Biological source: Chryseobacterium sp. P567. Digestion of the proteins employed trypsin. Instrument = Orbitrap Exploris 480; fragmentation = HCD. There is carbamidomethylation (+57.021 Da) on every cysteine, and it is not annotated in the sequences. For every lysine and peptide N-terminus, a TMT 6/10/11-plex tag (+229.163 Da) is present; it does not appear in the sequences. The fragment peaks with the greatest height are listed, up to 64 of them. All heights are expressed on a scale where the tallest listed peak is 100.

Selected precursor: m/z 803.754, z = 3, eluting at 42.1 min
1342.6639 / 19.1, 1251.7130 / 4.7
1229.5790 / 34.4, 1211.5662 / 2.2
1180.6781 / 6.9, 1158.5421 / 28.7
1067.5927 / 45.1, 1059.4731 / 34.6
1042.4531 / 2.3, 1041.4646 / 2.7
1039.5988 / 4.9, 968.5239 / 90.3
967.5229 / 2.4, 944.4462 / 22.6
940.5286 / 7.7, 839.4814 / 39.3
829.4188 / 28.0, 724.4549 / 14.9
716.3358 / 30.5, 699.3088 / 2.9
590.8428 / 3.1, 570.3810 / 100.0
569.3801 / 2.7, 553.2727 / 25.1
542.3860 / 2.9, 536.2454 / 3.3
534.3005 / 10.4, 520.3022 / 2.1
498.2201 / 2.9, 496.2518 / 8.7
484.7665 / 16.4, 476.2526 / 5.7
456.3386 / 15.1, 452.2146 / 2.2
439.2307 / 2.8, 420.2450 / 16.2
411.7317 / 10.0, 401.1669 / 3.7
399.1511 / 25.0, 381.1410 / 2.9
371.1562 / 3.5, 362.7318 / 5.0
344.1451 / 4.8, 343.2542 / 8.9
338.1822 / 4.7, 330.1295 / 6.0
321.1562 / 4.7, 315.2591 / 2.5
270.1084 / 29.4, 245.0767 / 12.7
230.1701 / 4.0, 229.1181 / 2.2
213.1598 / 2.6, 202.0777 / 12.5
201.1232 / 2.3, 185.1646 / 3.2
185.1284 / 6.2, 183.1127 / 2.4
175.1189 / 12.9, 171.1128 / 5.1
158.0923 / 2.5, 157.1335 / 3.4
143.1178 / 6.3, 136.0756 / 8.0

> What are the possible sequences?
{"LLNPGDEVIAVDDLYGGTYR": "99%"}

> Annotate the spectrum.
{"imm(Y)": 136.08, "internal-AV-28": 143.12, "internal-IA-28": 157.13, "y1-17": 158.09, "internal-AV": 171.11, "y1": 175.12, "internal-IA": 185.13, "internal-VI-28": 185.16, "internal-EV-28": 201.12, "internal-VI": 213.16, "internal-EV": 229.12, "whole tag": 230.17, "internal-DE": 245.08, "internal-PGD": 270.11, "a1": 315.26, "y2-17": 321.16, "internal-VDD": 330.13, "y2": 338.18, "b1": 343.25, "internal-DEV": 344.15, "internal-PGDE": 399.15, "internal-GDEV": 401.17, "y3": 439.23, "b2": 456.34, "y4": 496.25, "internal-PGDEV": 498.22, "y5-17": 536.25, "a3": 542.39, "y5": 553.27, "b3": 570.38, "y6-17": 699.31, "y6": 716.34, "b5": 724.45, "y7": 829.42, "b6": 839.48, "a7": 940.53, "y8": 944.45, "b7": 968.52, "a8": 1039.60, "y9-18": 1041.46, "y9-17": 1042.45, "y9": 1059.47, "b8": 1067.59, "y10": 1158.54, "b9": 1180.68, "y11-18": 1211.57, "y11": 1229.58, "b10": 1251.71, "y12": 1342.66}

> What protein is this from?
Cystathionine gamma-synthase (EG352_09805, A0AAD0YTK4, Chryseobacterium indologenes), residues 84 to 103; it is shared, with other genes numbering 2.

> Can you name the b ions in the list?
b1, b2, b3, b5, b6, b7, b8, b9 and b10.